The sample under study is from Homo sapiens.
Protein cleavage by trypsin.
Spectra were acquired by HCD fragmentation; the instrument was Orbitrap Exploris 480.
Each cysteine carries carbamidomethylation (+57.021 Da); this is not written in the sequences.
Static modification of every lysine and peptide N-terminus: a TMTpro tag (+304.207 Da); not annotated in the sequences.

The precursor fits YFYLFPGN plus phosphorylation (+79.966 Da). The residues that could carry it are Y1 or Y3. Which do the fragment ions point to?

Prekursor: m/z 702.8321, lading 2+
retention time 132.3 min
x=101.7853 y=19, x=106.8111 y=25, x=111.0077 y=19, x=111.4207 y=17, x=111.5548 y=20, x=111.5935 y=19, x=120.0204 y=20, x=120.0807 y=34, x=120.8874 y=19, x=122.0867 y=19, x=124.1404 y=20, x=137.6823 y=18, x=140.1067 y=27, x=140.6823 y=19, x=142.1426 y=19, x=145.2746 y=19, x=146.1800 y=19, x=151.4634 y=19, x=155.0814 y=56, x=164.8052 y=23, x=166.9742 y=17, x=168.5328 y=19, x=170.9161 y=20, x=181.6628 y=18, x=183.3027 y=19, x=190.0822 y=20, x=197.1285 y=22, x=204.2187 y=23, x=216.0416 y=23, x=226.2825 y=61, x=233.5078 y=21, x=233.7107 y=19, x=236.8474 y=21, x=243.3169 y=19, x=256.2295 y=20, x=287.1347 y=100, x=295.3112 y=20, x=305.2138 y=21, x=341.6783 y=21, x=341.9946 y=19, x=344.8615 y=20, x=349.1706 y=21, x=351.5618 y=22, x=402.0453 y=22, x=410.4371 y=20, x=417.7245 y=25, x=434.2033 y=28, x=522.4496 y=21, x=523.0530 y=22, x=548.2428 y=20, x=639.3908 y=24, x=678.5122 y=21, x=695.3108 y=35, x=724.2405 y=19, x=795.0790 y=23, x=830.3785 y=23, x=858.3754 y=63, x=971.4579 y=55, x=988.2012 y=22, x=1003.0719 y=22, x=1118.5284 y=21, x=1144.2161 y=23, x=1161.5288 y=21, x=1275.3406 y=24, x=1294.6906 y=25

The site is Y1, and the peptide is written Y[Phospho]FYLFPGN. A modification at Y1 accounts for b1 at 548.2428 and b2 at 695.3108, whereas one at Y3 does not.

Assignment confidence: 0.99
Assignments:
120.0807	imm F
190.0822	y2
216.0416	imm Y(ph)
287.1347	y3
305.2138	tag ion
434.2033	y4
548.2428	b1
695.3108	b2
830.3785	a3
858.3754	b3
971.4579	b4
1118.5284	b5